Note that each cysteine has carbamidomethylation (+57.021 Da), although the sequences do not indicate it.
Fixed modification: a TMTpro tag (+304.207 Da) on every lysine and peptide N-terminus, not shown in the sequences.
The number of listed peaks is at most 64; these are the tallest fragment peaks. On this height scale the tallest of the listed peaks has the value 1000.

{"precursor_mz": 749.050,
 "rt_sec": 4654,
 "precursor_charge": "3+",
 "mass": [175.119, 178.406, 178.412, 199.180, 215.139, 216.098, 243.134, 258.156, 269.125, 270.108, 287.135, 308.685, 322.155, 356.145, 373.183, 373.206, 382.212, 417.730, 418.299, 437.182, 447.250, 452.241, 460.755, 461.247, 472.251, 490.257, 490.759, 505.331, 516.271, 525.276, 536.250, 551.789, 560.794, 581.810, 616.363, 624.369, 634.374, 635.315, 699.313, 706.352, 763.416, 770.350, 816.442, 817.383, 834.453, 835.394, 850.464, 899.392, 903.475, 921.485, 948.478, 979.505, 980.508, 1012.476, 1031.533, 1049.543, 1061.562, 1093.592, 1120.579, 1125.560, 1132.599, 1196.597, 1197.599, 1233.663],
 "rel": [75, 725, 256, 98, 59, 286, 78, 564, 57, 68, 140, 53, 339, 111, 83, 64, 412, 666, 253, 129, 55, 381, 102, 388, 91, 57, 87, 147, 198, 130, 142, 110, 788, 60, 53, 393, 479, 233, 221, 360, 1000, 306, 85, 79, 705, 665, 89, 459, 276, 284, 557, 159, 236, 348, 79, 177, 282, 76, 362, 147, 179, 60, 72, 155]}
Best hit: LSEEASQALIEAYVDM(ox)R
Certainty: 99%
Close rivals: none in contention
Calculated monoisotopic mass: 2244.1269 Da
Bond coverage: 16 of 16
Source protein: DNA replication licensing factor MCM4 (MCM4, P33991)
Location: 702-718
Species: Homo sapiens
Peak assignments: 175.12 -> y1 | 215.14 -> int(IE-28) | 216.10 -> int(SQ) | 243.13 -> int(IE) | 258.16 -> y2-64 | 269.13 -> int(ASQ-18) | 287.14 -> int(ASQ) | 322.16 -> y2 | 373.18 -> y3-64 | 418.30 -> b1 | 437.18 -> y3 | 472.25 -> y4-64 | 505.33 -> b2 | 536.25 -> y4 | 616.36 -> b3-18 | 634.37 -> b3 | 635.32 -> y5-64 | 699.31 -> y5 | 706.35 -> y12^2 | 763.42 -> b4 | 770.35 -> y6 | 816.44 -> b5-18 | 834.45 -> b5 | 835.39 -> y7-64 | 899.39 -> y7 | 903.48 -> b6-18 | 921.49 -> b6 | 948.48 -> y8-64 | 1012.48 -> y8 | 1031.53 -> b7-18 | 1049.54 -> b7 | 1061.56 -> y9-64 | 1120.58 -> b8 | 1125.56 -> y9 | 1132.60 -> y10-64 | 1196.60 -> y10 | 1197.60 -> y10 M+1 | 1233.66 -> b9

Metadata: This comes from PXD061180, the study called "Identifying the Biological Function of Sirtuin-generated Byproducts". The sample was sourced from Homo sapiens. Sample conditions: strain: HCT116; material: cell lysate; extract: soluble fraction after 48-58 °C heat gradient; multiplexed treatments: water control, O-acetyl-ADP-ribose, ADP-ribose, nicotinamide, NAD, AMP (1 mM each). Digestion enzyme: trypsin. Precursors were fragmented using HCD; instrument: Orbitrap Fusion Lumos.